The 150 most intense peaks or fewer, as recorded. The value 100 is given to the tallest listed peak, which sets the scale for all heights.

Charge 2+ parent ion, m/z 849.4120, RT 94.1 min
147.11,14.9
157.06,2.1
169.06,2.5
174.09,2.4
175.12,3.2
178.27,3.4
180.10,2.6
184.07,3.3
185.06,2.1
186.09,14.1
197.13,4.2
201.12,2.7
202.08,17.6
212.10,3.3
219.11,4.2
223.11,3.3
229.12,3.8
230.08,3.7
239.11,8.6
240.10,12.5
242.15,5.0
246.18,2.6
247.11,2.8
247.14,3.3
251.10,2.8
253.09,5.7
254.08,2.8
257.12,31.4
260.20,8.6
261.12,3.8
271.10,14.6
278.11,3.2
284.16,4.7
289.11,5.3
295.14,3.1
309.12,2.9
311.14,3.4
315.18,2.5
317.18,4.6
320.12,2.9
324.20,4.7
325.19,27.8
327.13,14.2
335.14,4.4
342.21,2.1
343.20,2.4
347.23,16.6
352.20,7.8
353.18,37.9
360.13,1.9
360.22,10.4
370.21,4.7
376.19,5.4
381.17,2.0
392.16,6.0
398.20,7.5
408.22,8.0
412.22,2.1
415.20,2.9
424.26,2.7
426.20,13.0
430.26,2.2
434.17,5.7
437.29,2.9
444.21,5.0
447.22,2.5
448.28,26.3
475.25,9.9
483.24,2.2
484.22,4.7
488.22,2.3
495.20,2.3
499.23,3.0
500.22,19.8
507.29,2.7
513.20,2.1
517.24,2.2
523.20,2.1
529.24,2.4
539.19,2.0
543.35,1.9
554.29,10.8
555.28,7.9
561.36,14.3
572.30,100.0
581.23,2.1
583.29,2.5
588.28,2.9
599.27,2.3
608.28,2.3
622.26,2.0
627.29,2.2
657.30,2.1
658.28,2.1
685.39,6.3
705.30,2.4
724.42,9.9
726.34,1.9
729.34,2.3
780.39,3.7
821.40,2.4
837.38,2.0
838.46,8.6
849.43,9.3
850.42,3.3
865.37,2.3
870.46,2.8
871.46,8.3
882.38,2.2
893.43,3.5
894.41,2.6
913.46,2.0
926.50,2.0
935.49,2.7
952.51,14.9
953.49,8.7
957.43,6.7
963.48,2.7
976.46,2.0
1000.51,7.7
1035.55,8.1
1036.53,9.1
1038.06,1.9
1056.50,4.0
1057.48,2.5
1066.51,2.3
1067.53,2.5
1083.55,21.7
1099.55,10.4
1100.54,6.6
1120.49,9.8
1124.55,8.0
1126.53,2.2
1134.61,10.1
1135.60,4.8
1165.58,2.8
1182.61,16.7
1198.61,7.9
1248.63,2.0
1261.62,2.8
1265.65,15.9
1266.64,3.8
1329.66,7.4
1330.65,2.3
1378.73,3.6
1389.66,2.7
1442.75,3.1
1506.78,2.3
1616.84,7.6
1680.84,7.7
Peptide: [Gln->pyro-Glu]-QGALM[Oxidation]VM[Oxidation]NNYLTSIK
Confidence: high
Modified residues: cyclisation to pyroglutamate on the N-terminus, oxidation on M5 and oxidation on M7; Formula: C73H120N18O24S2; Calculated mass: 1696.8164 Da; Bond coverage: 13 of 14; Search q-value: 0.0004; Observed mass: 1696.809 Da; Order not fixed by the main ion series: Q1-G2
Fragment assignments: 353.18 is b_4, 325.19 is a_4, 448.28 is y_4, 500.22 is b_5, 347.23 is y_3, 147.11 is y_1, 952.51 is y_8, 561.36 is y_5, 240.10 is b_3, 1099.55 is y_9, 1134.61 is y_10-CH4SO, 724.42 is y_6, 260.20 is y_2, 838.46 is y_7, 1035.55 is y_9-CH4SO, 1198.61 is y_10, 392.16 is int. NNY, 242.15 is int. GAL, 212.10 is a_3, 935.49 is y_8-NH3, 169.06 is b_2, 430.26 is y_4-H2O, 539.19 is int. M[Oxidation]NNY, 543.35 is y_5-H2O

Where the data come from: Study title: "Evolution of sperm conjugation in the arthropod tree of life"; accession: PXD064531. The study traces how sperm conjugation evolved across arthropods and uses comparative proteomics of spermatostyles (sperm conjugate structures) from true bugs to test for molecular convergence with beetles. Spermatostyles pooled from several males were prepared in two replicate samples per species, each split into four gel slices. Sample conditions: organism: Cuerna striata; material: spermatostyles (pooled from several males); extract: SDS-PAGE gel slice, in-gel tryptic digest; fraction: gel slice 3. Cleavage enzyme: trypsin. The measurements were made on Orbitrap Fusion Lumos.